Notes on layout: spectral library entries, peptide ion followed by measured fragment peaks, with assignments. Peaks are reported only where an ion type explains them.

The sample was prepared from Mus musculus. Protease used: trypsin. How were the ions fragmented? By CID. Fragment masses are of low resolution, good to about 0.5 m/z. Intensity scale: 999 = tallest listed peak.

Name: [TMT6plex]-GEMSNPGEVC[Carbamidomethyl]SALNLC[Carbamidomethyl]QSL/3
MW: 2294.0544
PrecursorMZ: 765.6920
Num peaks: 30
489.1 72 y4-H2O
507.1 151 y4 or b8-H2O++
516.2 188 b8++
565.8 224 b9++
603.1 71 y5-NH3
620.1 108 y5
645.7 164 b10++
680.1 40 b11-H2O++
689.2 32 b11++
716.0 999 b12-H2O++ or y6-H2O
724.8 127 b12++
734.1 146 y6
735.1 48 y6 isotope
748.0 304 b5
749.1 39 b5 isotope
781.3 284 b13++
838.3 98 b14++
847.2 74 y7
848.2 31 y7 isotope
894.9 882 b15++
918.1 27 y8
975.1 211 b16++
1031.2 116 b8
1039.1 276 b17++
1073.3 57 b18-H2O++
1082.5 156 b18++
1130.3 110 b9
1131.3 34 b9 isotope
1165.3 30 y10
1561.4 27 b13
Match confidence: 0.99

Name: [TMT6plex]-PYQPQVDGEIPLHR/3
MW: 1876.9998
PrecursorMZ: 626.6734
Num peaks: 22
411.3 130 y7++
422.3 222 b5++
471.7 187 b6++
490.1 85 b2
522.2 815 y4
523.2 106 y4 isotope
590.0 51 a3
617.2 115 y5-H2O
618.1 999 b3
620.6 683 prec-H2O+++
635.3 164 y5
678.7 49 b10++
821.1 143 y7
822.2 44 y7 isotope
843.2 177 b5
852.2 81 b13++
936.2 350 y8
937.3 80 y8 isotope
942.3 127 b6
1035.2 103 y9
1036.3 50 y9 isotope
1057.2 74 b7
Match confidence: 0.99

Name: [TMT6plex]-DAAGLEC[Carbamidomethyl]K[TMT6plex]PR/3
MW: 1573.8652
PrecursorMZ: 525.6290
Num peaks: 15
255.1 141 y2-NH3
272.1 91 y2
345.2 302 b1
395.1 693 y4++
416.0 50 b2
487.0 58 b3
519.7 375 prec-H2O+++
544.2 239 b4
545.2 54 b4 isotope
580.2 127 y8++
615.7 546 y9++
652.2 999 b8++
657.1 166 b5
700.5 223 b9++
786.1 311 b6
Match confidence: 0.99